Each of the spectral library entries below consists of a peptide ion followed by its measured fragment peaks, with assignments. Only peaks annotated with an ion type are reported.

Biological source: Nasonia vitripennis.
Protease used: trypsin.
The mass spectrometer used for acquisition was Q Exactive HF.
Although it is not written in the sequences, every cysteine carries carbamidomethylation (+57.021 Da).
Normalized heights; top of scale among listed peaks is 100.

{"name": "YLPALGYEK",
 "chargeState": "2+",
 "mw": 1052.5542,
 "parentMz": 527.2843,
 "peak_mz": [136.08, 249.16, 777.41, 389.21, 86.10, 129.10, 609.32, 169.10, 680.36, 277.15, 496.24, 141.10, 147.11, 84.08, 631.30, 282.18, 130.09, 439.22, 339.20, 258.15, 102.06, 84.04, 463.22],
 "intensity": [100, 95, 79, 66, 66, 38, 29, 24, 23, 17, 16, 16, 13, 11, 9, 8, 6, 5, 5, 4, 4, 4, 4],
 "assignment": ["Y immonium", "a2", "y7", "y7^2", "L/I immonium", "y1-H2O", "y5", "PA internal", "y6", "b2", "y4", "PA-CO internal", "y1", "K-NH3 immonium", "PALGYE internal", "LPA internal", "y1-NH3", "y3", "PALG internal", "y2-H2O", "E immonium", "E-H2O immonium", "LGYE internal"]}
Confidence: almost certain, 99%

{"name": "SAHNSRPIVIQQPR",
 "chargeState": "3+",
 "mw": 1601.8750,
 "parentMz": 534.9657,
 "peak_mz": [654.38, 482.28, 722.91, 597.36, 131.08, 528.29, 641.37, 950.58, 175.12, 278.12, 505.96, 296.13, 226.12, 432.23, 159.08, 209.10, 255.14, 481.76, 740.44],
 "intensity": [100, 95, 36, 23, 21, 17, 16, 12, 11, 11, 11, 11, 10, 10, 9, 8, 8, 8, 7],
 "assignment": ["y11^2", "y12^3", "y12^2", "y10^2", "a2", "y4", "y5", "y8", "y1", "b3-H2O", "y13^3", "b3", "QP internal", "b8^2", "b2", "AH internal", "y2-NH3", "b9^2", "y6"]}
Confidence: almost certain, 99%

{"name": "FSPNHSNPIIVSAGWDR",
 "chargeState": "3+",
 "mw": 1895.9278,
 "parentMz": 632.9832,
 "peak_mz": [903.47, 691.31, 790.38, 784.34, 533.25, 604.28, 175.12, 994.47, 441.20, 497.74, 207.11, 550.24, 766.32, 392.67, 235.11, 1107.56, 199.18, 767.31, 476.22, 432.19, 159.09, 227.17],
 "intensity": [100, 90, 78, 43, 36, 33, 27, 26, 24, 16, 13, 13, 11, 10, 10, 10, 9, 9, 8, 8, 7, 7],
 "assignment": ["y8", "y6", "y7", "b7", "y4", "y5", "y1", "b9", "b8^2", "b9^2", "a2", "PNHSN internal", "b7-H2O", "b7^2", "b2", "b10", "II-CO internal", "b7-NH3", "y3", "b8-H2O^2", "W immonium", "II internal"]}
Confidence: almost certain, 99%

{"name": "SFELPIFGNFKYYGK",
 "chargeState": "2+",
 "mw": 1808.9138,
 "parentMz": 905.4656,
 "peak_mz": [364.15, 235.11, 1333.70, 207.11, 1123.56, 667.35, 183.15, 976.49, 211.14, 129.10, 204.13, 658.35, 530.26, 136.08, 1236.64, 367.20, 574.29, 724.39, 477.23, 723.89, 676.35, 562.28, 147.11, 1446.78, 358.21, 277.12],
 "intensity": [100, 88, 81, 68, 31, 30, 24, 21, 17, 15, 13, 11, 10, 10, 8, 8, 7, 7, 7, 6, 6, 6, 5, 5, 5, 5],
 "assignment": ["b3", "b2", "y11", "a2", "y9", "y11^2", "LP-CO internal", "y8", "LP internal", "y1-H2O", "y2", "y5", "y4", "Y immonium", "y10", "y3", "b5", "y12^2 13C", "b4", "y12^2", "PIFGNF internal", "y9^2", "y1", "y12", "PIF internal", "FE internal"]}
Confidence: almost certain, 99%

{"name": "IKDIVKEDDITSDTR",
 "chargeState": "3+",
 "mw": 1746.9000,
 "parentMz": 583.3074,
 "peak_mz": [276.17, 579.27, 753.87, 1051.45, 478.23, 817.91, 1179.54, 692.35, 807.38, 922.41, 639.81, 229.12, 201.12, 357.21, 1056.55, 242.19, 590.28, 528.78, 456.28, 696.35, 228.17, 545.61, 175.12, 585.32, 328.18, 745.35, 470.30, 1278.61, 391.19, 569.36],
 "intensity": [100, 61, 56, 28, 24, 21, 18, 16, 16, 16, 16, 15, 14, 13, 13, 12, 11, 10, 9, 8, 7, 6, 6, 6, 5, 5, 5, 5, 5, 3],
 "assignment": ["y2", "y5", "y13^2", "y9", "y4", "y14^2", "y10", "y6", "y7", "y8", "y11^2", "DI internal", "DI-CO internal", "b3", "b9", "b2", "y10^2", "b9^2", "KDIV internal", "y12^2", "VK internal", "y14^3", "y1", "b10^2", "DIV internal", "y13-NH3^2", "b4", "y11", "y3", "b5"]}
Confidence: almost certain, 99%